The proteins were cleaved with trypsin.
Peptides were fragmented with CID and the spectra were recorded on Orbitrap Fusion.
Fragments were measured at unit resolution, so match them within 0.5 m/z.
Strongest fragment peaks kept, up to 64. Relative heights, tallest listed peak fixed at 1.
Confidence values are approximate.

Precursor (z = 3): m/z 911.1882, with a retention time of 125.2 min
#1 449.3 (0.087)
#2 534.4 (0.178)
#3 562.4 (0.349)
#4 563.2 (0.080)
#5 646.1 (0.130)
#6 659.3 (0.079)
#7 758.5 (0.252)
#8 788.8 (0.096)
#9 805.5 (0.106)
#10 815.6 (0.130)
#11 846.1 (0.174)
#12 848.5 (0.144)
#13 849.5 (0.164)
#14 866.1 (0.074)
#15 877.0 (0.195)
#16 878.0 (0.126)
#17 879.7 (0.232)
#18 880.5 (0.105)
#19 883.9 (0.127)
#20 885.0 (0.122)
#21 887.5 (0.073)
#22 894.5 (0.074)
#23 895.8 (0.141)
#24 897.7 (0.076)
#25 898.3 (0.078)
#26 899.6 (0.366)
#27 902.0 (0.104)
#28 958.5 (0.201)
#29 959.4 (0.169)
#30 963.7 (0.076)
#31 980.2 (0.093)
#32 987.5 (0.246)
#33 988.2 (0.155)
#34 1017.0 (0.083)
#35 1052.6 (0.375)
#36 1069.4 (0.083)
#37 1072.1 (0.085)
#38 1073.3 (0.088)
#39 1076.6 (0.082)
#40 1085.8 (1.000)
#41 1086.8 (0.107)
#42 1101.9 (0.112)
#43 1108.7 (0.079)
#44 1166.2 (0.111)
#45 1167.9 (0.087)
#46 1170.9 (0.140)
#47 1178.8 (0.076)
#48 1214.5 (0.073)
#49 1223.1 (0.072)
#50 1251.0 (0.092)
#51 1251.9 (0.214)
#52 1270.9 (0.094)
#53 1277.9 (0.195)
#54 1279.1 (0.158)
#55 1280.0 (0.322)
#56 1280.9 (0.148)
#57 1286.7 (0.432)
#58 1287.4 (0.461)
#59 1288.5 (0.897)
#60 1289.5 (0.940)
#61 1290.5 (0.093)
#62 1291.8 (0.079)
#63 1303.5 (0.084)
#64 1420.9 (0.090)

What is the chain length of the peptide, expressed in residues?
Its length is 20 residues.

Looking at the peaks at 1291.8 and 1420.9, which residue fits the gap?
The distance between the peaks is 129.1, which fits the residue mass of glutamate (E), 129.0.

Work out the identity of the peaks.
y7 = 1178.8 | y8 +L = 1291.8 | y9 +E = 1420.9 | y12 2+ +NGV = 846.1 | y15 2+ +GPE = 987.5 | y17 2+ +PV = 1085.8 | y19 2+ +GL = 1170.9 | b2 +[+304.2071]-SG = 449.3 | b3 +L = 562.4 | b5 +PV = 758.5 | b6 +G = 815.6 | b16 2+ = 1101.9 | b17 2+ +E = 1166.2 | b18 2+ +L = 1223.1 | b7-H2O = 894.5 | a3 = 534.4 | b3 isotope = 563.2

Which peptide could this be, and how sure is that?
[+304.2071]-SGLPVGPENGVELSK[+304.2071]EELIR
Probability: 0.99

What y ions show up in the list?
y7, y8, y9, y12, y15, y17 and y19.

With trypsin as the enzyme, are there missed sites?
1, namely after K15.

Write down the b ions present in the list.
b2, b3, b5, b6, b16, b17 and b18.